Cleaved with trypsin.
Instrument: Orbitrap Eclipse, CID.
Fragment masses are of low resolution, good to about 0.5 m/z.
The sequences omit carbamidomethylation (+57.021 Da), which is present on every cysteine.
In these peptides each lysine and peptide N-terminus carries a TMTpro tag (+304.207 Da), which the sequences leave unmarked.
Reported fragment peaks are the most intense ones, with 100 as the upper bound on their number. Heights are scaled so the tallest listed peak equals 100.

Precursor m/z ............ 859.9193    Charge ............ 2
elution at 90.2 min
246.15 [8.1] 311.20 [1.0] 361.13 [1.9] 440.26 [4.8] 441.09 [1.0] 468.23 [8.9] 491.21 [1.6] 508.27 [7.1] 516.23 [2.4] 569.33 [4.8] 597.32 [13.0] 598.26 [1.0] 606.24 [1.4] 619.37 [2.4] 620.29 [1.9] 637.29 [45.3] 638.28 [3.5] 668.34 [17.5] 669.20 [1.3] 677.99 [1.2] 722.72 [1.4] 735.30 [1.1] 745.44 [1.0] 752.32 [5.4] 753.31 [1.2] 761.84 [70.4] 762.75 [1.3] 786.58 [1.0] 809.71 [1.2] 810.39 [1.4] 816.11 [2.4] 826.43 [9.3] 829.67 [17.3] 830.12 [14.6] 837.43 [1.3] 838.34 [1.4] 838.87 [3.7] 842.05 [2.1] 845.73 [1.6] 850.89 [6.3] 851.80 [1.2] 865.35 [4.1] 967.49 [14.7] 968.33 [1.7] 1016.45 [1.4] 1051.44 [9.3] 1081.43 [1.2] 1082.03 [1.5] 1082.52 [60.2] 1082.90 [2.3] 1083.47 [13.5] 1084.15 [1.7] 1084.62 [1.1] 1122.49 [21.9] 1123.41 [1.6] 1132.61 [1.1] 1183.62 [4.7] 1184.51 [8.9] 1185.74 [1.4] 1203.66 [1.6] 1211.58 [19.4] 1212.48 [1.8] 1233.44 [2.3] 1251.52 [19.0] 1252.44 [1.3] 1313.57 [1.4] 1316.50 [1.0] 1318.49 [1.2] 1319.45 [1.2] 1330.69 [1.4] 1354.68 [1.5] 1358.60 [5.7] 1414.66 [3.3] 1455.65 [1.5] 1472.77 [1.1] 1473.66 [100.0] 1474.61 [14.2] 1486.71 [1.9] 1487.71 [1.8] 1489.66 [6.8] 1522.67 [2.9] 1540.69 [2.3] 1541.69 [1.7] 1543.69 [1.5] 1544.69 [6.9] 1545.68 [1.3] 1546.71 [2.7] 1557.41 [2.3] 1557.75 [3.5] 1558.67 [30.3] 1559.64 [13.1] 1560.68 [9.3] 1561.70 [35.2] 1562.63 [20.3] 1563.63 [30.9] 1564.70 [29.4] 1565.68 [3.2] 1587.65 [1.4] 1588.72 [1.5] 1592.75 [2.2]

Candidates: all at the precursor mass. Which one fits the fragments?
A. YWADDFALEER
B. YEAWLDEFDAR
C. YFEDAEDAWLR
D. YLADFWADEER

Best fit: B
b and y ions matched to peaks: 4 for A, 18 for B, 3 for C and 5 for D.

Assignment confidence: 0.99
Ions assigned: 246.15 is y2, 440.26 is a1, 468.23 is b1, 508.27 is y4, 569.33 is a2, 597.32 is b2, 598.26 is b2 isotope, 619.37 is y5-H2O, 637.29 is y5, 638.28 is y5 isotope, 668.34 is b3, 669.20 is b3 isotope, 752.32 is y6, 753.31 is y6 isotope, 826.43 is a4, 850.89 is precursor-H2O^2+, 865.35 is y7, 967.49 is b5, 968.33 is b5 isotope, 1051.44 is y8, 1082.52 is b6, 1122.49 is y9, 1123.41 is y9 isotope, 1183.62 is a7, 1211.58 is b7, 1212.48 is b7 isotope, 1233.44 is y10-H2O, 1251.52 is y10, 1252.44 is y10 isotope, 1358.60 is b8, 1473.66 is b9, 1474.61 is b9 isotope, 1544.69 is b10, 1545.68 is b10 isotope